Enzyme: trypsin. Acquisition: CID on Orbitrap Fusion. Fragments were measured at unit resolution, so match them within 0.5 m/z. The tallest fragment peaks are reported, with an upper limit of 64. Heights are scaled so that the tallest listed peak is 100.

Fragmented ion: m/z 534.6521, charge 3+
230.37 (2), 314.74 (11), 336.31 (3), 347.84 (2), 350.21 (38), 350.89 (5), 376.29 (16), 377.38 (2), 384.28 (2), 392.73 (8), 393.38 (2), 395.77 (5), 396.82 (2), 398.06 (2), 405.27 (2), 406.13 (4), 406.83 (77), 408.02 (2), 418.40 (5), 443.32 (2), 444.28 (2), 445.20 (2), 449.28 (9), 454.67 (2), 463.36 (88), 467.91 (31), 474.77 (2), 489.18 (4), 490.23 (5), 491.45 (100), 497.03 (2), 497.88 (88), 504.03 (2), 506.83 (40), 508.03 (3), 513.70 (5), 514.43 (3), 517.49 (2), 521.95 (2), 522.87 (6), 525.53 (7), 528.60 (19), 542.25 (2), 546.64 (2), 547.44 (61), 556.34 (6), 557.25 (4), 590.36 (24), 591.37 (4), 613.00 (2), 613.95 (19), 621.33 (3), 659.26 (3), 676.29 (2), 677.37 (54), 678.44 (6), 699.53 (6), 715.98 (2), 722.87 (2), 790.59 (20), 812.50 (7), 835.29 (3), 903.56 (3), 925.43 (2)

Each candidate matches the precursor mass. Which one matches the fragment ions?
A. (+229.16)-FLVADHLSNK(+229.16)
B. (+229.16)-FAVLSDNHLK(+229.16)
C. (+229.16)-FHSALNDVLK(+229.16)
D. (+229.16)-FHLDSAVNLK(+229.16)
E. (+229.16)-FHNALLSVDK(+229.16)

Answer: E, (+229.16)-FHNALLSVDK(+229.16).

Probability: 99%
What each peak is: 491.45 is y2, 463.36 is b6++, 497.88 is b7-H2O++, 406.83 is b5++, 547.44 is b8-H2O++, 677.37 is y4, 506.83 is b7++, 350.21 is b4++, 590.36 is y3, 790.59 is y5, 528.60 is precursor-H2O+++, 376.29 is y1, 314.74 is b3++, 812.50 is b5, 678.44 is y4 iso1, 556.34 is b8++, 699.53 is b4, 395.77 is y5++, 591.37 is y3 iso1, 514.43 is b2, 903.56 is y6